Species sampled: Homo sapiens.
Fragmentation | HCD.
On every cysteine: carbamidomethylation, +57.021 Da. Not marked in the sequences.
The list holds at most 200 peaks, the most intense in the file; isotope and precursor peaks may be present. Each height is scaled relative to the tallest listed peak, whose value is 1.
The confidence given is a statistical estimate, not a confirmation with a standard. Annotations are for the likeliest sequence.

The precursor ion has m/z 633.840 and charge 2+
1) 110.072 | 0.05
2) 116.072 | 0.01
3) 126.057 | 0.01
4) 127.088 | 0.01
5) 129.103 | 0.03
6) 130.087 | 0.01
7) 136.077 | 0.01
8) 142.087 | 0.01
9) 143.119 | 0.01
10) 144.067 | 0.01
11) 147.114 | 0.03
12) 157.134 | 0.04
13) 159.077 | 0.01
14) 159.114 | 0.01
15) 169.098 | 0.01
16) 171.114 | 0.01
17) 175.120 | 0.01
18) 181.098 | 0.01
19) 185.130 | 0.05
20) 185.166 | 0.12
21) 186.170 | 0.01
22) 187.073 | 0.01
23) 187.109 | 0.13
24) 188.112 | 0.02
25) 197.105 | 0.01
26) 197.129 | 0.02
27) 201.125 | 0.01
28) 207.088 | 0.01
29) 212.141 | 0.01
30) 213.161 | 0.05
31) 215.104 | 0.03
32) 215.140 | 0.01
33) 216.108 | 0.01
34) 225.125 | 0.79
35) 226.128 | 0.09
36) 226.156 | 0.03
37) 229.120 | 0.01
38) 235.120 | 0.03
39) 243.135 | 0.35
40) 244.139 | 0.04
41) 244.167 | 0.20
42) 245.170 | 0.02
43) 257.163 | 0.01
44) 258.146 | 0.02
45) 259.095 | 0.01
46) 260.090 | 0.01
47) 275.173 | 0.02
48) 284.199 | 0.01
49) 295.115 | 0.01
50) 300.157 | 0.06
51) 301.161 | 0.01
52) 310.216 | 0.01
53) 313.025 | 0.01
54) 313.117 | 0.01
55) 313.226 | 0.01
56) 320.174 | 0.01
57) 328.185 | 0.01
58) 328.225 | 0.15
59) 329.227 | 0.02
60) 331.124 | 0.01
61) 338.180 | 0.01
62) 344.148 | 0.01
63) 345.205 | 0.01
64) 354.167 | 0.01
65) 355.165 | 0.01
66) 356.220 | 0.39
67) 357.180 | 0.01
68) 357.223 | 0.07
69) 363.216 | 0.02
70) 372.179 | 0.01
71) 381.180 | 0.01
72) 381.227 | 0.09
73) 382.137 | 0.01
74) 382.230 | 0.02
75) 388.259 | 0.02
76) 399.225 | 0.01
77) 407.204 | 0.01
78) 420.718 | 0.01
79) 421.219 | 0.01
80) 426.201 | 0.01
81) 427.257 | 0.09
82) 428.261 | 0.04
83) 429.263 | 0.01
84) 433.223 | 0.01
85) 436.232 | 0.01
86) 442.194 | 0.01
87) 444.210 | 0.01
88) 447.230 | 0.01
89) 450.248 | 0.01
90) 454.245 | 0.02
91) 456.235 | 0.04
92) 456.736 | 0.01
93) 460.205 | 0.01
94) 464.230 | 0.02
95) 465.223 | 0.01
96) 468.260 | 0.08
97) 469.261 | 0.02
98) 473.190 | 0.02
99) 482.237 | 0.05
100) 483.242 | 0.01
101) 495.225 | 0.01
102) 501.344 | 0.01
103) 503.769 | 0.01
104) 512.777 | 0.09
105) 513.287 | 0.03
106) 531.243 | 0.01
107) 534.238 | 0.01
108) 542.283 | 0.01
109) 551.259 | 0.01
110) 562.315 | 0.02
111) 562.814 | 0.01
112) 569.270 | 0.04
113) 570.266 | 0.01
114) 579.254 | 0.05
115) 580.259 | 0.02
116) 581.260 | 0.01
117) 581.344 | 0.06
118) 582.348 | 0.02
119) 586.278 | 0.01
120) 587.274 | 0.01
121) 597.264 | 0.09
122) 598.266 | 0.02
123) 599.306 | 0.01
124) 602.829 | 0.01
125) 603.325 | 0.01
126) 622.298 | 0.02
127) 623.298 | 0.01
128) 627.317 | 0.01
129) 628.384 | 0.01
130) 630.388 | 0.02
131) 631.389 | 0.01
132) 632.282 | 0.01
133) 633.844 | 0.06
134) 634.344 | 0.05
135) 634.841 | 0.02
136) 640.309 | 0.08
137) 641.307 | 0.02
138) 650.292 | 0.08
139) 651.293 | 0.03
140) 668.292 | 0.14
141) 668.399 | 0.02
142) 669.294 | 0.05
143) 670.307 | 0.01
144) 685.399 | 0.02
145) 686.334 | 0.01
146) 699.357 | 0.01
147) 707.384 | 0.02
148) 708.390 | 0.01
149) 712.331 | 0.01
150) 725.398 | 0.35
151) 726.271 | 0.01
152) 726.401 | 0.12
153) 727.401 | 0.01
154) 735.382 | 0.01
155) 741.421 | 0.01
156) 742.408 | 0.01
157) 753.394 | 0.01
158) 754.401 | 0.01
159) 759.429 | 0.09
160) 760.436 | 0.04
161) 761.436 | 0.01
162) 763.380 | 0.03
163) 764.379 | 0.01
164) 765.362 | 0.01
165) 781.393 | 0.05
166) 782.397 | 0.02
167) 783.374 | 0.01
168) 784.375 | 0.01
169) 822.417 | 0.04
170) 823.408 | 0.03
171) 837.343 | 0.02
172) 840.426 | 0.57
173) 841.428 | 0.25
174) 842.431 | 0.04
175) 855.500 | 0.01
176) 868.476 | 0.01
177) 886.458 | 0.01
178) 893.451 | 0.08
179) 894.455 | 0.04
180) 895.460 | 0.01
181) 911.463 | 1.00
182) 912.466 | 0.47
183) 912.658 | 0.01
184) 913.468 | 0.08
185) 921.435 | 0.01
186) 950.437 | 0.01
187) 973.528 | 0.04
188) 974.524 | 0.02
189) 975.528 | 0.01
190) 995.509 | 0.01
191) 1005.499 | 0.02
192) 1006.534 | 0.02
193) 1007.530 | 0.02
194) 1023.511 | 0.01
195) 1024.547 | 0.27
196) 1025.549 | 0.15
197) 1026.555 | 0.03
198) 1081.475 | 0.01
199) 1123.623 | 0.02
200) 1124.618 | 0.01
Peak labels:
* 911.463 = y9
* 225.125 = b2-H2O
* 840.426 = y8
* 912.466 = y9 13C
* 356.220 = b3
* 243.135 = b2
* 725.398 = y7
* 1024.547 = y10
* 841.428 = y8 13C
* 244.167 = y2
* 1025.549 = y10 13C
* 328.225 = a3
* 726.401 = y7 13C
* 185.166 = internal VI-CO
* 512.777 = y10++
* 226.128 = b2-H2O 13C
* 381.227 = y3
* 427.257 = b4
* 913.468 = y9 13C2
* 468.260 = y4
* 893.451 = y9-H2O
* 357.223 = b3 13C
* 300.157 = internal IAD
* 581.344 = y5
* 633.844 = parent++
* 213.161 = internal VI
* 634.344 = parent++ 13C
* 185.130 = internal IA
* 110.072 = immonium H
* 456.235 = y9++
* 894.455 = y9-H2O 13C
* 822.417 = y8-H2O
* 157.134 = internal IA-CO
* 842.431 = y8 13C2
* 428.261 = b4 13C
* 244.139 = b2 13C
* 129.103 = y1-H2O
* 147.114 = y1
* 235.120 = internal HP
* 226.156 = y2-H2O
* 1026.555 = y10 13C2
* 469.261 = y4 13C
* 1006.534 = y10-H2O
* 582.348 = y5 13C
* 363.216 = y3-H2O
* 329.227 = a3 13C
* 245.170 = y2 13C
* 258.146 = internal GSL
* 562.315 = y11++
* 707.384 = y7-H2O
* 1005.499 = b10-H2O
* 382.230 = y3 13C
* 634.841 = parent++ 13C2
* 1123.623 = y11
* 1007.530 = y10-H2O 13C
* 420.718 = y8++
* 727.401 = y7 13C2
* 562.814 = y11++ 13C
* 456.736 = y9++ 13C
* 599.306 = b6
* 542.283 = b5
* 399.225 = internal VIAD
* 201.125 = internal SL
* 301.161 = internal IAD 13C
* 447.230 = y9-H2O++
* 503.769 = y10-H2O++
* 284.199 = internal VIA
* 130.087 = y1-NH3
* 1023.511 = b10
* 357.180 = internal IADG
* 144.067 = b1
* 186.170 = internal VI-CO 13C
* 708.390 = y7-H2O 13C
* 260.090 = internal DGS
* 187.073 = internal AD
* 686.334 = b7
* 215.140 = a2
* 1124.618 = y11 13C
* 886.458 = b9
* 895.460 = y9-H2O 13C2
* 450.248 = y4-H2O
* 159.077 = internal AD-CO
* 429.263 = b4 13C2
* 421.219 = y8++ 13C
* 116.072 = a1
* 331.124 = internal ADGS
Ranking: {"[Acetyl]-TVIADGSLSHPK": "99%"}
Chemical formula: C55H91N15O19
Calculated mass: 1265.6616 Da
Explained intensity: 79%
Bonds covered: 11 of 11
Neutral mass: 1265.665 Da
Stretches of unproven order: none